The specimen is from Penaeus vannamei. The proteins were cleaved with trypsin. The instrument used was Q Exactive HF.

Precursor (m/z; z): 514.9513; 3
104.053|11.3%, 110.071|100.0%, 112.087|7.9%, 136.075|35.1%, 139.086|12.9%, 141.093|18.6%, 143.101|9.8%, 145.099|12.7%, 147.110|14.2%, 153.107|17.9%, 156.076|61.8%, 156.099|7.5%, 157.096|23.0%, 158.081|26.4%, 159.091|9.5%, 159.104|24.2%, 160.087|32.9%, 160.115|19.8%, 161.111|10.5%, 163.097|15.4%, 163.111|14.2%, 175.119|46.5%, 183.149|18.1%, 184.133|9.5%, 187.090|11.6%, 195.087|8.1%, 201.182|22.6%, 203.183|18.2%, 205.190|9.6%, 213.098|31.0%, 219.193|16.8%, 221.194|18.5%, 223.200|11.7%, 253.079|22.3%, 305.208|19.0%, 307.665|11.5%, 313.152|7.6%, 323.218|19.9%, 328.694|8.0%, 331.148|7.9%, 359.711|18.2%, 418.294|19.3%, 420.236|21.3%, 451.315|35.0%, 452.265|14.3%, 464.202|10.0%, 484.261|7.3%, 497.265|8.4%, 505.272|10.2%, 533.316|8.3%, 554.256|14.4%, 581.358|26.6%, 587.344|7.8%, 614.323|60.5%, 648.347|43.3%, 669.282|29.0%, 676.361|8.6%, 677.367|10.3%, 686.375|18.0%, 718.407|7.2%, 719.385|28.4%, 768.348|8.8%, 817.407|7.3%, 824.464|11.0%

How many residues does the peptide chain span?
Number of residues: 11.

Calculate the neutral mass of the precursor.
Neutral mass = 3 × (m/z − 1.00728) = 1541.832 Da.

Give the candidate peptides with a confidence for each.
  [iTRAQ8plex]-DLDAPLPENVR: confident

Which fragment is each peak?
y5 614.323
y1 175.119
b3 648.347
b4 719.385
b1 420.236
y5^2+ 307.665
y7 824.464
b2 533.316
immonium R-17 112.087

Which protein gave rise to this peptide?
Putative transcription elongation factor SPT6-like isoform X2 (C7M84_009153, A0A3R7QA02), residues 385 to 395.

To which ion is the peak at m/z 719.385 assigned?
Assignment for m/z 719.385: b4, i.e. the first 4 residues (DLDA), charge 1+.

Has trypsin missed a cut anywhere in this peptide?
No.

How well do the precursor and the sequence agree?
The theoretical m/z is 514.9525, which gives an error of -2.3 ppm.